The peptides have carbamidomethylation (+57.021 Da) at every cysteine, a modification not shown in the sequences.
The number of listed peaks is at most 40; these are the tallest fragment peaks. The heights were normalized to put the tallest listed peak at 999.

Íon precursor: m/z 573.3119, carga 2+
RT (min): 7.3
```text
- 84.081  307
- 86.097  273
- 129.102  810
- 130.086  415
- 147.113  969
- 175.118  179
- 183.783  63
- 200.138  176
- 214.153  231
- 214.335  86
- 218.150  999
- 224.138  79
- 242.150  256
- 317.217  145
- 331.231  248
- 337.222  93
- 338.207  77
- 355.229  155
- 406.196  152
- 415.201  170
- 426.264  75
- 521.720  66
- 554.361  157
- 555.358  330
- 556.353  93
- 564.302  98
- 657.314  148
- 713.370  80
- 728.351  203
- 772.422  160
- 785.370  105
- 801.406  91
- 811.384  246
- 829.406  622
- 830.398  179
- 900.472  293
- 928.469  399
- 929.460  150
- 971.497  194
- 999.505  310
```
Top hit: LREEEATVAK (confidence 0.99)
Mods: none
Calculated monoisotopic mass: 1144.6088 Da
Matched intensity: 69%
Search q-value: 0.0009
Protein's organism: Aspergillus brasiliensis
Observed mass: 1144.609 Da
Order taken from the database: L1-E5
Fragment matches:
ion	m/z
immonium K-NH3	84.081
immonium L/I	86.097
y1-H2O	129.102
y1-NH3	130.086
y1	147.113
y2-H2O	200.138
y2	218.150
y3	317.217
b7-H2O++	406.196
b7++	415.201
parent-H2O++	564.302
b5	657.314
b6	728.351
a7	801.406
b7-H2O	811.384
b7	829.406
a8	900.472
b8	928.469
b9	999.505

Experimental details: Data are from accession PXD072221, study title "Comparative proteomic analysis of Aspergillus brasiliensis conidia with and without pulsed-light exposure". Species: Aspergillus brasiliensis CBS 101740. Experimental condition: strain: CBS 101740; material: conidia; treatment: pulsed light; dose: 1.24 J/cm2. The sample was digested using trypsin. MS/MS acquired on Q Exactive HF.